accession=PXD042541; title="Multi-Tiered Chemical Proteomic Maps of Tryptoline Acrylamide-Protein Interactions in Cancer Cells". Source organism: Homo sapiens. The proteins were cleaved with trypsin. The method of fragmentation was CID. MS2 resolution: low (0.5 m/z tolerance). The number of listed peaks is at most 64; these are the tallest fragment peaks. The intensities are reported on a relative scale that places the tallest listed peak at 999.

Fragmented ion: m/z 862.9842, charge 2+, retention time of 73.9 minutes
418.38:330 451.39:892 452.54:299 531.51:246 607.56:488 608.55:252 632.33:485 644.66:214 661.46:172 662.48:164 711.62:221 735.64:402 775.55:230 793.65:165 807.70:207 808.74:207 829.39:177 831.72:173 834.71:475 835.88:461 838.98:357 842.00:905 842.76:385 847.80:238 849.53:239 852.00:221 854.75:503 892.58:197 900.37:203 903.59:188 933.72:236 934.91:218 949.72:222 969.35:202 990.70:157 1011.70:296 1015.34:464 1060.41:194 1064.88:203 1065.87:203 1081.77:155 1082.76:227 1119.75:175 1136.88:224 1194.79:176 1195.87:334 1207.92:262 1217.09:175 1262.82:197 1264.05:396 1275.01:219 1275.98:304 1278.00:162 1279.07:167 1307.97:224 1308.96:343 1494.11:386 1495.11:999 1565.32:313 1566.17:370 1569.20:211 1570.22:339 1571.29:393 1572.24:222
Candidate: YGIEPTMVVQGVK(+304.21) - firm, 99%
Chemical formula: C72[13C]7H130N16[15N]2O22S; Mass error: +2.0 ppm; Explained intensity: 22%; Bonds covered: 7 of 12; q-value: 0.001; From protein: Ubiquitin-like modifier-activating enzyme 6 (UBA6, A0AVT1); Location: 979-991; Protein's organism: Homo sapiens
Fragment annotation:
451.39: y1
607.56: y3
735.64: y4
834.71: y5
933.72: y6
1064.88: y7
1262.82: y9
632.33: y9++
661.46: b6
990.70: b9
452.54: y1 iso1
608.55: y3 iso1